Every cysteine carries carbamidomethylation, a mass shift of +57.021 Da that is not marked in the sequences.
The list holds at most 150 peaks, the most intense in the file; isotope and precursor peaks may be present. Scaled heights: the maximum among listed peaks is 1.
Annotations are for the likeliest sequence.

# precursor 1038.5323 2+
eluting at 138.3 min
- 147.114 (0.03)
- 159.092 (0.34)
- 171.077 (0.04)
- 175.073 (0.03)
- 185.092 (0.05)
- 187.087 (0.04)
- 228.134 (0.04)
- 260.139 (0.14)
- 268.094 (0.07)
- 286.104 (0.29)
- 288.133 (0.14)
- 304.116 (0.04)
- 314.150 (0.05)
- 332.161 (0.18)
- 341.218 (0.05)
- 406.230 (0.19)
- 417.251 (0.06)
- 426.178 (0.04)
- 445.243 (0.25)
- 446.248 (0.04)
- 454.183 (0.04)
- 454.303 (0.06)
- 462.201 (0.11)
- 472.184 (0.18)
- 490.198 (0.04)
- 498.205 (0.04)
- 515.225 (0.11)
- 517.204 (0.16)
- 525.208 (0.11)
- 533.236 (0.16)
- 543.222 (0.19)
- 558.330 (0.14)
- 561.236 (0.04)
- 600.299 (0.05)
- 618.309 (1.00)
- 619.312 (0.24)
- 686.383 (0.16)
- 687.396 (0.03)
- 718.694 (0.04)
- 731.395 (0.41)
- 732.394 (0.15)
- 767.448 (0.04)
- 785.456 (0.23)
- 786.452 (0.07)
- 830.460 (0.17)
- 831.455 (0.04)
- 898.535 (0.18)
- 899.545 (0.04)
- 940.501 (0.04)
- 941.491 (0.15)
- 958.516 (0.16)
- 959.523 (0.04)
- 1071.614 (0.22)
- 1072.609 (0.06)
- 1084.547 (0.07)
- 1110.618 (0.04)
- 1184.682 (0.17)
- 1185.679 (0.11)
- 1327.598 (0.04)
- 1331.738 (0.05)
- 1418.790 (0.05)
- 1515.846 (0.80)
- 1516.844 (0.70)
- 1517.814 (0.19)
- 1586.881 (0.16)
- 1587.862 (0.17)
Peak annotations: 618.31 -> y6, 1515.85 -> y14, 1516.84 -> y14 isotope, 731.40 -> y7, 159.09 -> W immonium, 286.10 -> b3-H2O, 445.24 -> internal PSFL, 619.31 -> y6 isotope, 1071.61 -> y10, 543.22 -> b5-H2O, 406.23 -> y4, 472.18 -> b4-H2O, 332.16 -> internal PSF, 830.46 -> y8, 1184.68 -> y11, 533.24 -> a5, 958.52 -> y9, 686.38 -> internal PSFLIQ, 1586.88 -> y15, 941.49 -> y9-NH3, 732.39 -> y7 isotope, 558.33 -> internal PSFLI, 288.13 -> internal TW, 260.14 -> internal TW-CO, 462.20 -> a4, 1185.68 -> y11 isotope, 454.30 -> internal LIQV, 1072.61 -> y10 isotope, 341.22 -> internal IQV, 314.15 -> internal PSF-H2O, 600.30 -> y6-H2O, 185.09 -> internal PS, 1418.79 -> y13, 1331.74 -> y12, 228.13 -> internal QV, 446.25 -> internal PSFL isotope, 561.24 -> b5, 940.50 -> y9-H2O, 304.12 -> b3, 959.52 -> y9 isotope, 490.20 -> b4, 175.07 -> a2, 147.11 -> y1
Rank 1: N[+0.9840]STWAPSFLIQVLPDGTTK
Probability correct: 0.98
Could also be: n/a
Formula: C95H146N22O30; Calculated monoisotopic mass: 2075.0575 Da; Error: -3.6 ppm; Intensity explained: 80%; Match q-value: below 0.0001; Source protein: Levansucrase (ftf, P11701); Position in protein: 607-625; Protein's organism: Streptococcus mutans; Measured neutral mass: 2075.050 Da

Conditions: Source species: Streptococcus mutans serotype C. Recorded for this sample: material: cytoplasmic membrane; medium: Terleckyj defined medium; genotype: sfp deletion. enzyme=trypsin. The peptides were measured on Q Exactive HF.